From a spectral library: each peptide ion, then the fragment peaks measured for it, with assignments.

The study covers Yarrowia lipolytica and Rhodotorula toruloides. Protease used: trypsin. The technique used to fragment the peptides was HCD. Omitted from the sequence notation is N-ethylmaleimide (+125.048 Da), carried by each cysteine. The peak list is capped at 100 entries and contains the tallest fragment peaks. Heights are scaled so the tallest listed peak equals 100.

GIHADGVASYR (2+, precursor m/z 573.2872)
110.070/25 [immonium H]  120.422/1  121.453/2  129.044/1
129.102/2  136.074/4 [immonium Y]  137.852/2  142.651/1
143.117/5 [a2]  147.112/3  148.356/2  175.118/6 [y1]
178.323/4  178.777/2  179.152/2  181.109/2 [internal-HA-CO]
209.102/9 [internal-HA]  235.742/2  243.107/8  251.099/2
290.160/15 [b3-H2O]  308.171/31 [b3]  311.296/2  324.129/3 [internal-HAD]
342.177/4  344.166/3  379.208/8 [b4]  425.217/2 [y3]
429.614/2  456.261/3  462.285/2  464.256/2
478.743/3  479.232/7  488.235/100 [y9++]  494.236/6 [b5]
496.247/7 [y4]  532.269/2  551.253/3 [b6]  555.769/19
560.351/3  563.803/4  564.290/9 [prec-H2O++]  590.873/5
650.329/2 [b7]  652.340/25 [y6]  689.394/8  690.396/12
721.365/2 [b8]  729.377/2  767.367/41 [y7]  802.476/9
803.481/15  838.404/66 [y8]  902.548/6  975.463/10 [y9]
Certainty: confident

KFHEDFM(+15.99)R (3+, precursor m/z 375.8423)
110.070/100 [immonium H]  112.086/7 [immonium R-NH3]  115.085/6  116.070/5
120.080/75 [immonium F]  129.101/13  136.075/6  157.107/6 [y1-H2O]
158.091/17 [y1-NH3]  166.060/18  172.130/5  175.102/4
175.118/83 [y1]  178.320/8  184.607/47  184.627/5
198.604/19 [b3-NH3++]  199.070/5  201.097/7  203.114/8
207.117/6 [b3++]  212.117/12  216.120/7  221.138/6
227.064/7  231.151/4  235.109/9  241.129/13
243.110/7  245.123/9  249.128/14  257.138/36 [internal-FH-CO]
258.155/61 [b2-H2O]  263.126/16 [b4-NH3++]  267.108/8 [internal-HE]  268.107/26
284.646/7  285.134/88 [internal-FH]  295.955/20  296.951/11
297.952/38  304.138/5  307.143/6  311.635/5
313.128/9  314.957/4  315.959/12  316.145/8
320.639/74 [b5-NH3++]  322.153/25 [y2]  329.152/8 [b5++]  340.194/5
342.831/29  348.834/95  354.510/9 [prec-CH4SO+++]  357.224/16
357.911/6  357.956/29  358.208/7  364.165/10
370.167/19 [prec-NH3+++]  380.175/19  382.135/11 [internal-HED]  384.676/7
388.196/7  388.690/14  393.680/85 [b6-H2O++]  395.218/11 [b3-H2O]
396.203/31 [b3-NH3]  398.666/5  399.242/4  405.224/85 [y3-CH4SO]
407.668/5  413.230/16 [b3]  414.177/17 [internal-FHE]  425.679/47 [y6++]
449.695/16  451.216/5  458.208/19  467.214/60 [y7-CH4SO++]
469.224/27 [y3]  473.248/7  474.250/8  479.199/5
490.207/7 [y7-H2O++]  499.213/28 [y7++]  503.222/6  511.195/4
520.252/75 [y4-CH4SO]  529.203/23 [internal-FHED]  549.280/9  584.251/27 [y4]
620.316/6  631.283/21  640.275/21 [b5-NH3]  649.294/95 [y5-CH4SO]
654.183/5  695.281/8 [y5-H2O]  713.295/41 [y5]  786.356/6 [b6-H2O]
Certainty: confident

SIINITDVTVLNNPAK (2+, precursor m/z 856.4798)
110.278/3  124.098/3  173.127/26 [a2]  178.319/24
183.113/4 [b2-H2O]  197.781/4  200.136/5  201.122/25 [b2]
228.133/23 [internal-IN]  290.538/4  314.204/4 [b3]  315.201/8 [y3]
341.220/8 [internal-IIN]  410.237/9 [b4-H2O]  412.873/5  428.250/16 [b4]
429.239/8 [y4]  523.326/5 [b5-H2O]  541.334/12 [b5]  543.287/18 [y5]
559.257/6  617.392/4  656.373/26 [y6]  725.354/5
755.440/11 [y7]  757.412/5 [b7]  812.447/5  813.796/4
839.445/7 [b8-NH3]  847.456/8  955.547/13 [y9]  973.491/7
1070.580/27 [y10]  1144.593/9  1171.630/100 [y11]  1171.912/7
1284.714/23 [y12]  1398.763/28 [y13]  1511.847/11 [y14]
Certainty: confident

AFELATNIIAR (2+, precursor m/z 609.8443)
111.172/2  111.180/1  120.080/29 [immonium F]  175.119/8 [y1]
178.310/3  178.330/2  185.128/2 [internal-LA]  185.164/1
191.118/81 [a2]  197.128/2  215.139/6 [internal-EL-CO]  216.097/1 [internal-TN]
219.112/58 [b2]  225.123/1 [internal-EL-H2O]  243.134/4 [internal-EL]  246.156/14 [y2]
249.123/4 [internal-FE-CO]  268.165/1 [internal-LAT-H2O]  277.118/9 [internal-FE]  286.176/1 [internal-LAT]
296.160/2 [internal-ELA-H2O]  314.171/2 [internal-ELA]  320.160/2 [a3]  329.182/1 [internal-TNI]
344.208/2 [y6++]  348.155/48 [b3]  359.240/15 [y3]  367.196/1
369.220/1  370.725/2 [y7-H2O++]  371.218/1 [y7-NH3++]  374.174/1
379.196/1  379.728/1 [y7++]  385.209/2  390.203/5 [internal-FEL]
397.212/1  400.218/2 [internal-LATN]  415.225/1  416.218/2
418.200/1  419.193/4  427.265/2 [y8-H2O++]  427.760/1 [y8-NH3++]
433.243/3 [a4]  461.239/10 [b4]  472.324/8 [y4]  482.782/4
483.277/2  487.254/3  491.788/2 [y9-H2O++]  493.240/1
500.793/1 [y9++]  504.282/4 [a5]  505.277/1  511.251/2
513.304/1  532.276/4 [b5]  565.322/1 [y10-H2O++]  569.339/1 [y5-NH3]
579.319/3  586.367/19 [y5]  600.841/3 [prec-H2O++]  601.332/3 [prec-NH3++]
615.314/2 [b6-H2O]  624.333/2  669.406/1 [y6-H2O]  670.388/1 [y6-NH3]
687.275/1  687.415/69 [y6]  740.441/7 [y7-H2O]  747.365/1 [b7]
758.451/100 [y7]  853.521/5 [y8-H2O]  860.450/3 [b8]  871.534/73 [y8]
958.554/1  964.572/1  982.566/9 [y9-H2O]  983.557/3 [y9-NH3]
1000.576/59 [y9]
Certainty: confident

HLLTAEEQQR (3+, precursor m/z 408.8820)
110.071/33 [immonium H]  124.622/8  175.119/47 [y1]  176.283/9
178.318/87  201.084/11  223.156/28 [a2]  224.139/21 [b4-H2O++]
234.990/14  240.097/11  241.081/16  251.151/65 [b2]
252.876/16  270.889/43  286.153/19 [y2-NH3]  303.179/39 [y2]
330.855/54  330.889/17  346.224/40 [b3-H2O]  348.865/100
364.234/17 [b3]  397.185/14  414.209/22 [y3-NH3]  431.238/60 [y3]
447.274/83 [b4-H2O]  465.283/33 [b4]  485.734/12  508.325/11 [a5]
518.308/29 [b5-H2O]  536.322/34 [b5]  542.267/23 [y4-H2O]  543.256/13 [y4-NH3]
552.290/11  560.281/82 [y4]  653.302/19  665.368/23 [b6]
671.314/46 [y5-H2O]  689.320/31 [y5]
Certainty: confident

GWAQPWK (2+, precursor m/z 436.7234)
120.080/4  125.070/1  129.101/8 [y1-H2O]  130.064/8
130.085/5 [y1-NH3]  132.080/38  147.112/9 [y1]  157.096/2
159.091/5 [immonium W]  170.059/3  175.118/3  178.322/2
183.076/2  187.086/27  187.106/1  197.070/1
198.086/4  198.102/1  199.086/6  200.102/5 [internal-AQ]
201.123/1  208.107/1  216.112/66 [a2]  216.139/1
226.096/2 [b2-H2O]  227.080/2  244.107/60 [b2]  256.144/8 [internal-PW-CO]
272.123/1  284.138/23 [internal-PW]  297.156/1 [internal-AQP]  302.150/1
315.144/7 [b3]  315.181/1 [y2-H2O]  332.170/3  333.191/10 [y2]
341.159/1  399.700/5 [y6-NH3++]  400.722/2  408.215/2 [y6++]
412.233/3 [y3-H2O]  417.246/1  427.719/2 [prec-H2O++]  430.244/89 [y3]
455.247/1  473.288/1  483.236/2 [internal-WAQP]  530.331/2
540.292/7 [y4-H2O]  541.277/14 [y4-NH3]  558.302/6 [y4]  594.303/2
601.366/2  612.310/2 [y5-NH3]  629.340/100 [y5]  629.462/2
708.335/1  716.394/8  724.374/1  726.337/1 [b6]
Certainty: confident